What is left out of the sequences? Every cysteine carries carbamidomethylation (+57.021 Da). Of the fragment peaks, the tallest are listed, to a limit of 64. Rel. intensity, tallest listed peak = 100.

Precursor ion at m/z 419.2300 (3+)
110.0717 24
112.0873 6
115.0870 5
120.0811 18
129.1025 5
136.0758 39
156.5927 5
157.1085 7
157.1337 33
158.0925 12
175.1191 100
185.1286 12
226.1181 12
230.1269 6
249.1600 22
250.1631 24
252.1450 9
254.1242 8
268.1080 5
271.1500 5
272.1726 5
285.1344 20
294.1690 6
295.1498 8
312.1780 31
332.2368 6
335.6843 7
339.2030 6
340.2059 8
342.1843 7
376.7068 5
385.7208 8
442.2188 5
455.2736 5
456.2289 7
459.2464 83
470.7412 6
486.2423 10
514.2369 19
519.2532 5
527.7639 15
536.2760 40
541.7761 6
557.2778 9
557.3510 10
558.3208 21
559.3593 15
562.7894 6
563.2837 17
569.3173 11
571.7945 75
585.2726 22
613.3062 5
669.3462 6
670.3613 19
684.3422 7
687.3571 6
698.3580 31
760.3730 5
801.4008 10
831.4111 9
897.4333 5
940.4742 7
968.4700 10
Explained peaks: y1 at 175.1191; y2 at 312.1780; y2^2 at 156.5927; y3 at 459.2464; y3^2 at 230.1269; y4 at 558.3208; y5 at 687.3571; y6 at 801.4008; y8^2 at 536.2760; y9^2 at 571.7945; b2 at 185.1286; b4 at 455.2736; b5 at 569.3173; b6 at 698.3580; y1-H2O at 157.1085; y1-NH3 at 158.0925; y2-H2O at 294.1690; y2-NH3 at 295.1498; y3-NH3 at 442.2188; y4-NH3^2 at 271.1500; y5-H2O at 669.3462; y7-NH3 at 940.4742; y7-NH3^2 at 470.7412; y8-NH3^2 at 527.7639; y9-H2O^2 at 562.7894; y9-NH3^2 at 563.2837; a2 at 157.1337; a6 at 670.3613; internal FH at 285.1344; internal ANRN at 456.2289; internal NRNE at 514.2369; immonium H at 110.0717; immonium R-NH3 at 112.0873; immonium F at 120.0811
Putative IDs:
#1 LANRNEVFHR	probable, 90%
Modified residues: none; Chemical formula: C54H86N20O15; Error: +8.0 ppm; Share of listed intensity explained: 70%; Cleavages seen: 8 of 9; Taxon: Homo sapiens; Observed mass: 1254.668 Da

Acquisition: Source species: Homo sapiens. The technique used to fragment the peptides was HCD.